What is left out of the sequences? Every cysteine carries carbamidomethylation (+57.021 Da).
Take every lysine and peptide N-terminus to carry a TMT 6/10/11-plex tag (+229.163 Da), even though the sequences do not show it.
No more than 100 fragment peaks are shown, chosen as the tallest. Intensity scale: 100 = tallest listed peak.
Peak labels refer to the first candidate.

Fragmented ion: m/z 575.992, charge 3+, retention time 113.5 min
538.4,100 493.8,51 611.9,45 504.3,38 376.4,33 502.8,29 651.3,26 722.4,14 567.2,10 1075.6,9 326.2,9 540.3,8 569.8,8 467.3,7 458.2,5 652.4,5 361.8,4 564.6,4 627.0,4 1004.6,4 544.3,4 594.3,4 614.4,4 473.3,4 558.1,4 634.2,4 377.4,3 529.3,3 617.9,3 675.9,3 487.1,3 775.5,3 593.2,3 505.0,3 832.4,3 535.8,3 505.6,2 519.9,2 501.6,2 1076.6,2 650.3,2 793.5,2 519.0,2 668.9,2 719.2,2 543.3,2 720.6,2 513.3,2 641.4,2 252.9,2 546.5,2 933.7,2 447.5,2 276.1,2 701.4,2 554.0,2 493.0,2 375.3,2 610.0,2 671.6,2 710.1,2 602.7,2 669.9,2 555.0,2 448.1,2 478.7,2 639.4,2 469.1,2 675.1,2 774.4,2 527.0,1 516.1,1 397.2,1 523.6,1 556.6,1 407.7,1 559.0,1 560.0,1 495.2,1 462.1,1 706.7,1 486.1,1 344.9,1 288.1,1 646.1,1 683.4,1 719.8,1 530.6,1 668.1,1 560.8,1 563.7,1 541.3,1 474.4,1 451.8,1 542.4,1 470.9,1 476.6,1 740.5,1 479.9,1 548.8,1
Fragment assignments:
m/z 326.2: y_3++
m/z 361.8: y_4++
m/z 376.4: y_1
m/z 377.4: y_1 M+1
m/z 467.3: b_7++
m/z 493.8: b_8-H2O++
m/z 502.8: b_8++
m/z 504.3: y_2
m/z 529.3: b_9-H2O++
m/z 538.4: b_9++
m/z 611.9: b_10++
m/z 614.4: b_4
m/z 651.3: y_3
m/z 652.4: y_3 M+1
m/z 675.9: b_11++
m/z 722.4: y_4
m/z 775.5: y_5-H2O
m/z 793.5: y_5
m/z 832.4: b_6
m/z 1004.6: b_8
m/z 1075.6: b_9
m/z 1076.6: b_9 M+1
Possible identities:
* AEIASMTAAFQK (99%)
PTMs: only the fixed ones
Elemental formula: C71[13C]8H130N16[15N]2O22S
Monoisotopic mass: 1724.9537 Da
Intensity explained: 70%
Bonds covered: 7 of 11
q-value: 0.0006
Order not shown by the fragments: A1-A4, S5-M6

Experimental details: Sampled organism(s): Paratrimastix pyriformis. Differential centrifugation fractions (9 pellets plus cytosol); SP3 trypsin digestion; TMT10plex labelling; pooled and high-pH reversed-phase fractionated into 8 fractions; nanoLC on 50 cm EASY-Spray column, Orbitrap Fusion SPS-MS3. Proteolysis was carried out with trypsin. Recorded with CID fragmentation (instrument: Orbitrap Fusion). MS2 resolution: low (0.5 m/z tolerance).